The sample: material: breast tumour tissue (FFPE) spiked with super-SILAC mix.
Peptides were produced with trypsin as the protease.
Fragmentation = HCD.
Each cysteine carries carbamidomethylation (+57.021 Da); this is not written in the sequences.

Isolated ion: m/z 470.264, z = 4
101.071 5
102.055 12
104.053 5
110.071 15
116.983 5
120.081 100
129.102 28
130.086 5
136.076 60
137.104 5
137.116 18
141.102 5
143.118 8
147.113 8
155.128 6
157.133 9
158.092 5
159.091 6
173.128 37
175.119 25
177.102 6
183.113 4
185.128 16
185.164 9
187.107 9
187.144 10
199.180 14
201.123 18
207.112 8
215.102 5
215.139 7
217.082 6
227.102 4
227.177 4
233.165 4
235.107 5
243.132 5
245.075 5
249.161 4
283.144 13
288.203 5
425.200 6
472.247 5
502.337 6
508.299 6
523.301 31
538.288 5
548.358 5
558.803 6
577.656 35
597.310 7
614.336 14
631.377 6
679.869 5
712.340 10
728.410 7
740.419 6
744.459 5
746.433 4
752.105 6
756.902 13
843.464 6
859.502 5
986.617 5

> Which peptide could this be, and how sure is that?
FYALRPDRDIELTLR
Confidence: near certain

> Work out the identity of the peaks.
y1 +R	175.119
y2 +L	288.203
y4 +LT	502.337
y5 +E	631.377
y6 +I	744.459
y8++ +RD	508.299
y10++ +PD	614.336
y13+++ +ALR	523.301
y14+++ +Y	577.656
y1-NH3	158.092
y12-NH3++	740.419
a2	283.144
internal-AL-CO	157.133
internal-AL	185.128
internal-LT-CO	187.144
internal-YA-CO	207.112
internal-LT	215.139
internal-YA	235.107
internal-IE	243.132
imm(E)	102.055
imm(F)	120.081
imm(Y)	136.076